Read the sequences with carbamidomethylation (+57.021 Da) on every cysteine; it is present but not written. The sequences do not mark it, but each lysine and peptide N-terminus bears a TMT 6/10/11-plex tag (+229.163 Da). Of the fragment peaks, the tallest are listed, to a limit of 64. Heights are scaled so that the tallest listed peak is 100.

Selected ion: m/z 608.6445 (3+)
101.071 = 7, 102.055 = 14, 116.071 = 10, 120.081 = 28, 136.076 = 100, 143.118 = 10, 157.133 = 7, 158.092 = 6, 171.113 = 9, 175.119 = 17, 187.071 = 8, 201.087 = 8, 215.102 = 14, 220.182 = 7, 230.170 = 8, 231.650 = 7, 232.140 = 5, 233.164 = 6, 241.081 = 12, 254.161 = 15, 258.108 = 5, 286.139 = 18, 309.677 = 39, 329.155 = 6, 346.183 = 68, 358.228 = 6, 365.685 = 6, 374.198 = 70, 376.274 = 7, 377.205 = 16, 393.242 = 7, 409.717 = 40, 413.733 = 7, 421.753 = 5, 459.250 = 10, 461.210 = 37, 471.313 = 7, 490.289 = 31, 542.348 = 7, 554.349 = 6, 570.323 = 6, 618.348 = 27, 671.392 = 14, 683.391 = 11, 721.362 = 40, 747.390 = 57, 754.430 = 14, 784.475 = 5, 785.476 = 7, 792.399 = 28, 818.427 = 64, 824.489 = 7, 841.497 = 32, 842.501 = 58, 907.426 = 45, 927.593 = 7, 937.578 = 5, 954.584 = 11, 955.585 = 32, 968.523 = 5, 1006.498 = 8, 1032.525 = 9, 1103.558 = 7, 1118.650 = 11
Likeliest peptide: M(ox)LQEAVDALFDNGR (prob. 99%)
Chemical formula: C75[13C]4H127N20[15N]O26S | Calculated mass: 1822.9086 Da | Precursor error: +1.7 ppm | Matched intensity: 53% | Bond coverage: 12 of 13 | Species: Oceanidesulfovibrio marinus | Measured neutral mass: 1822.912 Da
Peak assignments:
175.119  y1+
232.140  y2+
346.183  y3+
461.210  y4+
721.362  y6+
792.399  y7+
907.426  y8+
1006.498  y9+
377.205  b1+
490.289  b2+
618.348  b3+
747.390  b4+
818.427  b5+
1032.525  b7+
1103.558  b8+
158.092  y1-NH3+
329.155  y3-NH3+
554.349  b3-CH4SO+
683.391  b4-CH4SO+
754.430  b5-CH4SO+
968.523  b7-CH4SO+
143.118  int(AV-CO)
171.113  int(AV)
187.071  int(DA)
201.087  int(EA)
215.102  int(VD)
258.108  int(QE)
286.139  int(AVD)
101.071  imm. Q
102.055  imm. E
120.081  imm. F
230.170  cleaved tag

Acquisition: Sample from Oceanidesulfovibrio marinus. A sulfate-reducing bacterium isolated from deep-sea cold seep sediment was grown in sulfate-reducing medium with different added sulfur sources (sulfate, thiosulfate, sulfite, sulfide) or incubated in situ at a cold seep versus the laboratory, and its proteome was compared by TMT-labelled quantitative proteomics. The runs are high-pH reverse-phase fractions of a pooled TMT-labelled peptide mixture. Cells lysed by sonication in 8 M urea; reduced, alkylated, trypsin digested; TMT labelled, pooled; high-pH reverse-phase fractionation; nanoLC-MS/MS on Q Exactive Plus, NSI positive mode, data-dependent acquisition. The sample: run type: fraction series; strain: CS1; material: cells. Proteins were digested with trypsin. Run on Q Exactive Plus, fragmented with HCD.